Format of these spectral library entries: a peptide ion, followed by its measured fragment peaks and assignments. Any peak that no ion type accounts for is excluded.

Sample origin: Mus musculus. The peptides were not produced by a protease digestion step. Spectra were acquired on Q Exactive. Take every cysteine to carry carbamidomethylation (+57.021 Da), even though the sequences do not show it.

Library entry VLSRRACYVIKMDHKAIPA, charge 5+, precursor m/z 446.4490
104.053 21 imm. M
110.072 71 imm. H
136.075 72 imm. Y
185.165 20 a2
187.107 185 y2
503.766 54 b8^2+
620.002 18 b15^3+
1077.598 76 a9
1105.594 149 b9
1190.681 31 a10
1218.675 136 b10
1346.772 106 b11
1592.836 164 b13
1729.890 227 b14
1857.991 376 b15
1901.032 47 a16
1911.014 532 b16-18
1929.026 999 b16
2014.112 846 a17
2042.111 562 b17
Assignment confidence: secure, 99%

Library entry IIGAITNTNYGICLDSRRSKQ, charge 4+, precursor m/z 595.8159
129.066 37 y1-18
136.076 154 imm. Y
171.113 31 IG internal
187.144 41 IT-28 internal
197.128 41 IT-18 internal
199.180 489 a2
215.139 45 IT internal
216.098 53 TN internal
227.175 149 b2
242.149 107 IGA internal
284.196 47 b3
327.238 46 a4
343.198 47 GAIT internal
355.234 72 b4
631.833 60 y10^2+
761.437 125 y6
956.967 50 y16^2+
989.543 25 y8
1149.577 205 y9
1302.646 53 y11-17
1319.681 769 y11
1465.713 48 y12-17
1482.745 683 y12
1579.756 145 y13-17
1596.789 508 y13
1680.818 130 y14-17
1697.836 468 y14
1793.860 222 y15-18
1811.879 595 y15
1895.907 597 y16-17
1912.927 999 y16
2007.995 69 y17-18
2026.010 77 y17
2136.046 70 y19-18
2154.056 41 y19
Assignment confidence: secure, 99%

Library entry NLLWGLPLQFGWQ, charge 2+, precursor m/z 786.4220
101.071 186 imm. Q
120.082 368 imm. F
130.050 446 y1-17
147.077 929 y1
159.092 831 imm. W
183.149 177 LP-28 internal
200.140 466 a2
211.145 68 LP internal
228.135 514 b2
244.109 160 WG internal
300.170 77 LW internal
316.130 188 y2-17
333.157 403 y2
339.203 683 PLQ internal
341.218 766 b3
357.191 50 LWG internal
390.179 66 y3
486.271 203 PLQF internal
519.239 103 y4-18
537.245 143 y4
543.292 270 PLQFG internal
567.295 221 b5-17
584.319 368 b5
665.305 109 y5
680.379 81 b6-17
697.405 411 b6
875.445 999 y7
Assignment confidence: secure, 99%

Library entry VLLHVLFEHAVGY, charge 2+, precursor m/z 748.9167
102.055 179 imm. E
110.071 757 imm. H
120.081 562 imm. F
136.075 639 imm. Y
143.117 83 AV-28 internal
171.112 75 AV internal
185.164 191 a2
209.104 65 HA internal
213.159 229 b2
239.101 101 y2
251.150 86 LH internal
435.306 80 a4
463.301 191 b4
562.370 158 b5
935.452 148 y8
951.568 298 b8
1034.530 156 y9
1060.623 211 a9
1088.622 999 b9
1159.660 789 b10
1171.580 247 y10
1258.731 179 b11
1315.755 90 b12
1496.829 360 precursor
Assignment confidence: secure, 99%

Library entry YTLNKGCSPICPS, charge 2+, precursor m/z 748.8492
133.043 157 imm. C(cam)
136.076 208 imm. Y
183.149 46 PI-28 internal
185.092 43 y2-18
203.102 999 y2
211.144 49 PI internal
237.123 50 a2
247.107 44 b2-18
265.117 71 b2
345.122 96 y3-18
363.132 372 y3
371.174 107 PIC internal
502.239 27 b9-18^2+
573.270 63 y5
740.339 27 precursor-17^2+
837.389 58 b7
906.416 61 b8-18
924.425 150 b8
1117.523 60 b10-17
1134.550 258 b10
1294.591 196 b11
Assignment confidence: secure, 99%

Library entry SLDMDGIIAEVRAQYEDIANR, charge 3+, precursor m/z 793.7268
101.070 35 imm. Q
102.056 48 imm. E
136.076 157 imm. Y
143.118 33 GI-28 internal
171.113 23 GI internal
173.128 482 a2
175.119 18 y1
201.123 189 b2
219.080 26 DM-28 internal
229.118 26 LD internal
247.074 30 DM internal
298.139 18 b3-18
316.150 260 b3
362.101 26 DMD internal
473.284 146 y4
601.226 36 b6-18
958.478 18 y17-17^2+
966.992 35 y17^2+
1032.512 32 y18^2+
1079.506 21 y9
1081.507 52 y19-17^2+
1090.026 31 y19^2+
1235.608 43 y10
1334.684 214 y11
1463.726 172 y12
1534.760 522 y13
1647.842 999 y14
1760.927 205 y15
1817.946 942 y16
1932.977 768 y17
2064.017 514 y18
2179.049 979 y19
Assignment confidence: secure, 99%